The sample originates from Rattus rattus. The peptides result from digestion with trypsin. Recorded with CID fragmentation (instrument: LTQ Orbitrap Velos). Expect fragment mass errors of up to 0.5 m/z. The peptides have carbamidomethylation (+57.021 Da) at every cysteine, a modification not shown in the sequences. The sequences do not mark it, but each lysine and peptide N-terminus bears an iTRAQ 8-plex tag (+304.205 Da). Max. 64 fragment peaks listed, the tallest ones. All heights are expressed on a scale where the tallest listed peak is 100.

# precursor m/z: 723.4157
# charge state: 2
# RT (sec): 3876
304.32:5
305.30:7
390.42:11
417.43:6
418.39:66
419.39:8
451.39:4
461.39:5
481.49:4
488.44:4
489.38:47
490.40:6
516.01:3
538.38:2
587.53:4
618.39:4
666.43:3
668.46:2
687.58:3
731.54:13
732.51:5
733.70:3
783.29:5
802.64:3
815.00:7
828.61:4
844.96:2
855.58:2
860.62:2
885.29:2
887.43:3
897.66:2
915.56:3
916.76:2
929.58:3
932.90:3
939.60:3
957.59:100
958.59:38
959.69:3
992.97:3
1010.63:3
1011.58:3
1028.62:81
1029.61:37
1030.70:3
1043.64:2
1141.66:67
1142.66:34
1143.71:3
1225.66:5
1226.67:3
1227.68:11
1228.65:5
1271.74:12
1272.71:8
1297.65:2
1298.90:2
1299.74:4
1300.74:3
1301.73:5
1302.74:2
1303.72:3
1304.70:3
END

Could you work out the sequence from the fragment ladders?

Taking the precursor at m/z 723.4157 with its charge of 2+, we get a neutral mass of 1444.817 Da.

y series from the C-terminal end, starting value H2O + H+ (19.018):
y? 618.39: +599.37 = a stretch that the mass alone does not identify
y? 731.54: +113.15 = L/I
y? 860.62: +129.08 = E
y? 957.59: +96.97 = P
y? 1028.62: +71.03 = A
How far from the last y ion to MH+? 417.20 = L/I with the terminal +304.21

Stepping through the b ions from the N-terminus, beginning from a proton (1.007):
b1 418.39: +417.38 = L/I with the terminal +304.21
b2 489.38: +70.99 = A
b? 828.61: +339.23 = a stretch that the mass alone does not identify
b? 915.56: +86.95 = S
b? 1043.64: +128.08 = Q
b? 1271.74: +228.10 = a gap that fits D + L/I, or E + V, or M + P, or N + N (order open)
How far from the last b ion to MH+ minus water? 156.07 = R

Combined: LAPELSQ{228.10}R. These steps give only the mass of each gap. Mass does not tell L from I, so L stands for either.

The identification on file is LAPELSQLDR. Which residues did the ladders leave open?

228.10: LD, 228.111 by calculation
The whole peptide comes to 1444.819 Da, against 1444.817 measured.

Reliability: firm
Peak annotations: a1 (390.42), b1 (418.39), b1 isotope (419.39), a2 (461.39), b2 (489.38), b2 isotope (490.40), y5 (618.39), a4 (687.58), y6 (731.54), y6 isotope (732.51), b5 (828.61), y7 (860.62), b6-H2O (897.66), b6 (915.56), y8-H2O (939.60), y8 (957.59), y8 isotope (958.59), y9-H2O (1010.63), y9 (1028.62), y9 isotope (1029.61), b7 (1043.64), b9 (1271.74), b9 isotope (1272.71)